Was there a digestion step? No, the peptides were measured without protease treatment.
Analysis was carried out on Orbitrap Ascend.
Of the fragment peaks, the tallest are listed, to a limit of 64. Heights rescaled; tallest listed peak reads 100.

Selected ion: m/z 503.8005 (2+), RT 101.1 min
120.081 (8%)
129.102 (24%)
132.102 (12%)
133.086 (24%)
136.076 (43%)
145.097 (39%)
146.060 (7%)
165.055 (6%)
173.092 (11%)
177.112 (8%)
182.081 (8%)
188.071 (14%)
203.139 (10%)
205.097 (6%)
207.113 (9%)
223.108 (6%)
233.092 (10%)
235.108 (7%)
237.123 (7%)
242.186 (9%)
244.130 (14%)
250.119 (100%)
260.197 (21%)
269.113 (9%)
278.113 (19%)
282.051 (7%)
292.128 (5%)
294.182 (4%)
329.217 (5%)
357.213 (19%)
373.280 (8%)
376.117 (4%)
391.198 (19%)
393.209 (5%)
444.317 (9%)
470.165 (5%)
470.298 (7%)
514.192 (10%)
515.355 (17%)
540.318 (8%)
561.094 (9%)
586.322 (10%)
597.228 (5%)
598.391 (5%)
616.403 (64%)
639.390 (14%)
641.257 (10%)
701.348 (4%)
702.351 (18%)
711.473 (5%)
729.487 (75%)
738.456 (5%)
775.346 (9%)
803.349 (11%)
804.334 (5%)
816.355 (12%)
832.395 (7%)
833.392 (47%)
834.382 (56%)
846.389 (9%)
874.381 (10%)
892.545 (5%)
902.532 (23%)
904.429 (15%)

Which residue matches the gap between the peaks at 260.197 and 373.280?
Taking the difference yields 113.083, in agreement with leucine or isoleucine (L/I), residue mass 113.084.

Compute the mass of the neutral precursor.
1005.586 Da, from (m/z − 1.00728) × 2.

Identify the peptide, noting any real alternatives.
#1 NYITAALKL 99%

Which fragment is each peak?
* 132.102 = y1
* 260.197 = y2
* 373.280 = y3
* 444.317 = y4
* 515.355 = y5
* 616.403 = y6
* 729.487 = y7
* 892.545 = y8
* 278.113 = b2
* 391.198 = b3
* 242.186 = y2-H2O
* 598.391 = y6-H2O
* 711.473 = y7-H2O
* 250.119 = a2
* 145.097 = internal TA-CO
* 173.092 = internal TA
* 244.130 = internal TAA
* 357.213 = internal ITAA
* 136.076 = imm(Y)